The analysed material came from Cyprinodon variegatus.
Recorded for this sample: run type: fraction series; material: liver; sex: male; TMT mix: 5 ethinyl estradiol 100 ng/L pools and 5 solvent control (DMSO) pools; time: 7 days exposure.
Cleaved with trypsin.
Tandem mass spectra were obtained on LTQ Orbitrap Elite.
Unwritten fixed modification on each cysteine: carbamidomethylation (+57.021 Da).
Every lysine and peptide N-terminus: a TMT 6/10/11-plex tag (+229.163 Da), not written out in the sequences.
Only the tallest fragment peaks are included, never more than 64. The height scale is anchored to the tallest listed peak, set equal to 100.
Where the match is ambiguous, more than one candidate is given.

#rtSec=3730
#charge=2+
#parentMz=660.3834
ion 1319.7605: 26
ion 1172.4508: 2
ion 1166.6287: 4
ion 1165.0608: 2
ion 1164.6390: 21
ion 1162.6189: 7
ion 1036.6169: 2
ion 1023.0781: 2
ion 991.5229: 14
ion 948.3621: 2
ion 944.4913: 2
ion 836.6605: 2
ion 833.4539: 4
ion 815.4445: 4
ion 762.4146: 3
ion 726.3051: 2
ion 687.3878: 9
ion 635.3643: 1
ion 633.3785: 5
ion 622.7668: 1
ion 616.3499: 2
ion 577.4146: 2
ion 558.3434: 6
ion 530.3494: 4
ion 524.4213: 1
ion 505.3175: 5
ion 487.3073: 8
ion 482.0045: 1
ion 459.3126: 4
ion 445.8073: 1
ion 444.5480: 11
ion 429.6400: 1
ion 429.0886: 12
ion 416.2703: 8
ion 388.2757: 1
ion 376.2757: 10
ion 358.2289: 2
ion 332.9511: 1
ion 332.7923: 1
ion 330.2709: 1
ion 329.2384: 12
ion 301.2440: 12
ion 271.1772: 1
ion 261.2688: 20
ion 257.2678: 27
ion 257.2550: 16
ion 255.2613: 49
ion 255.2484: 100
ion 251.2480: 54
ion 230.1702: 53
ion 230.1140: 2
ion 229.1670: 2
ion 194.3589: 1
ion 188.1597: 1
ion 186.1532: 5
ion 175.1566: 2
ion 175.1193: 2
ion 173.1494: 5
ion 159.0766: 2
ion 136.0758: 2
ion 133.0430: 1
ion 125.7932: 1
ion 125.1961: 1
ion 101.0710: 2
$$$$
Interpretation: VSAAEQEK [99%]
PTMs: only the fixed ones; Formula: C51[13C]8H100N12[15N]2O19; Calculated monoisotopic mass: 1318.7498 Da; Error: +1.8 ppm; Intensity explained: 34%; Bonds covered: 7 of 7; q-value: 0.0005; Taxon: Cyprinodon variegatus; Residues the ladder does not order: none
Fragment annotation:
- y1, 376.28
- y2, 505.32
- y3, 633.38
- y4, 762.41
- y5, 833.45
- y7, 991.52
- b1, 329.24
- b2, 416.27
- b3, 487.31
- b4, 558.34
- b5, 687.39
- b6, 815.44
- b7, 944.49
- y3-17, 616.35
- a1, 301.24
- a2, 388.28
- a3, 459.31
- a4, 530.35
- p, 1319.76
- imm Q, 101.07
- tag ion, 230.17